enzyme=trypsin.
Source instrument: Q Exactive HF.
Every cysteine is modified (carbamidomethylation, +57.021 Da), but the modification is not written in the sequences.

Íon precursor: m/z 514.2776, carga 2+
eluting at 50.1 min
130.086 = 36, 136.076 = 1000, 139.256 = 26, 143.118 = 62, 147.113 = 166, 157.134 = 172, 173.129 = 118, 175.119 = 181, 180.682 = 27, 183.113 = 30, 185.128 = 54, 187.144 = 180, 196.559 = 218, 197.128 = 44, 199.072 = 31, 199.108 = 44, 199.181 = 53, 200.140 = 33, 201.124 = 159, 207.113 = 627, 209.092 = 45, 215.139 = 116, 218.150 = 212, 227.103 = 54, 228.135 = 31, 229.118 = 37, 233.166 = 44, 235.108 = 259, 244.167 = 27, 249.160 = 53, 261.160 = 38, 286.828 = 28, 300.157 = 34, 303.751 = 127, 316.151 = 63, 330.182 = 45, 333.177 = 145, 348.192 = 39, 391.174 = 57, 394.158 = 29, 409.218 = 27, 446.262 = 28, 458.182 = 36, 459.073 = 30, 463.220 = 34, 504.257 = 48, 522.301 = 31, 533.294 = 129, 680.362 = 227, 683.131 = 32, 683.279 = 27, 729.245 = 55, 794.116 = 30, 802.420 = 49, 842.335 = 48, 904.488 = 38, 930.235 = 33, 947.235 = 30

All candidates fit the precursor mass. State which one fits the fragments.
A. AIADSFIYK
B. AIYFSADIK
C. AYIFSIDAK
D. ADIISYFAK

Answer: C
Per candidate, the matched b and y ions number 2 for A, 6 for B, 8 for C and 3 for D.

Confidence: 99%
Peak annotations: 130.086 is y1-NH3, 136.076 is imm Y, 147.113 is y1, 200.140 is y2-H2O, 201.124 is y2-NH3, 207.113 is a2, 218.150 is y2, 229.118 is ID internal, 233.166 is IF-CO internal, 235.108 is b2, 261.160 is IF internal, 300.157 is IDA internal, 316.151 is y3-NH3, 330.182 is b3-H2O, 333.177 is y3, 348.192 is b3, 446.262 is y4, 463.220 is FSID internal, 533.294 is y5, 680.362 is y6